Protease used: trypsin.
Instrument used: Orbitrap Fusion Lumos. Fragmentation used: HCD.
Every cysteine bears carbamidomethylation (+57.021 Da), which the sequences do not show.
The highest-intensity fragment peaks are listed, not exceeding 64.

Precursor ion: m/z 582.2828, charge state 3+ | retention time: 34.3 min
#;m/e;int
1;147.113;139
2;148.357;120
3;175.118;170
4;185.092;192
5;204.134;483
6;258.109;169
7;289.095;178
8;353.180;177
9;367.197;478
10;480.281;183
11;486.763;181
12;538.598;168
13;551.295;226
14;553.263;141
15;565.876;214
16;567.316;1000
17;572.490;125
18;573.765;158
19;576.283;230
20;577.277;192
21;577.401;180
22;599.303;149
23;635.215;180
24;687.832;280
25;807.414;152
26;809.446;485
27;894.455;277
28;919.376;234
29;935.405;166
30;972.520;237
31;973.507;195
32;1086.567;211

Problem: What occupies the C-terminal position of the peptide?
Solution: Lysine (K).

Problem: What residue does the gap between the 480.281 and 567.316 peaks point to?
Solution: The residue mass of serine (S) is 87.032, which matches the gap of 87.035.

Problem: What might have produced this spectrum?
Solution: QEICQNYK(+114.04)SLYGK
Match probability: 0.99

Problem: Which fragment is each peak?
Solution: y1 at 147.113 | y2 at 204.134 | y3 at 367.197 | y4 at 480.281 | y5 at 567.316 | y6 at 809.446 | y7 at 972.520 | y7^2 at 486.763 | y8 at 1086.567 | y10^2 at 687.832 | b2 at 258.109 | y9-NH3^2 at 599.303 | b3-H2O at 353.180 | b7-NH3 at 919.376 | prec-H2O^3 at 576.283 | int(CQ) at 289.095

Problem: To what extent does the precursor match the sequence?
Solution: Calculated m/z: 582.2823; error: +0.9 ppm.

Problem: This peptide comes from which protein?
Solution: Annexin A6 (Anxa6, P14824), residues 56 to 68 (shared; other genes: 1).